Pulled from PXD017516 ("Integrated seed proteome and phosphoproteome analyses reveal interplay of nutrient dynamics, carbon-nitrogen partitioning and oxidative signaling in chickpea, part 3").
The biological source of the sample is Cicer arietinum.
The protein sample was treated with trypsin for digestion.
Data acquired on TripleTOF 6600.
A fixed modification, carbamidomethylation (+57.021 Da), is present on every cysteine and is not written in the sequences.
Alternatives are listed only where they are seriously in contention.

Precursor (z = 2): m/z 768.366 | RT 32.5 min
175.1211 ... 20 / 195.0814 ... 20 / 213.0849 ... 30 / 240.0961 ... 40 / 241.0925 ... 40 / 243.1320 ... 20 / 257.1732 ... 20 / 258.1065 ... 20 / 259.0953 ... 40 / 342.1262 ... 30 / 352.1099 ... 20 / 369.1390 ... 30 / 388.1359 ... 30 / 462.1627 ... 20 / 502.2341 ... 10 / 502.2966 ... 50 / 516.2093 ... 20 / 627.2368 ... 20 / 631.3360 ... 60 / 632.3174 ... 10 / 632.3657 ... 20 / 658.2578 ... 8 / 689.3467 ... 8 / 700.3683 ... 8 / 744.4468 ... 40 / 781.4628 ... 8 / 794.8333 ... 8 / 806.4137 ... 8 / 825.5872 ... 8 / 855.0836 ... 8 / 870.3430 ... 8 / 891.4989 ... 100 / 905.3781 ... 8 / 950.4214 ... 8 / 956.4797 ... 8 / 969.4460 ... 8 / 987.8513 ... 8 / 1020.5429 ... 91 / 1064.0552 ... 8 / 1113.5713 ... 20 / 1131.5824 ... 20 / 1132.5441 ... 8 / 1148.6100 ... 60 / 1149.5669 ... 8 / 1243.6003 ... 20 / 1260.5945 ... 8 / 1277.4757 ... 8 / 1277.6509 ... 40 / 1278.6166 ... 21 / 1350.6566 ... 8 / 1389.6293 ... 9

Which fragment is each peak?
891.4989  y7
1020.5429  y8
631.3360  y5
1148.6100  y9
502.2966  y4
259.0953  b2
1277.6509  y10
388.1359  b3
175.1211  y1
627.2368  b5-H2O
1131.5824  y9-NH3
1389.6293  y11-NH3
905.3781  b7
1260.5945  y10-NH3

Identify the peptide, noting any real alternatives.
1. EEEQEFIEEVVR (secure)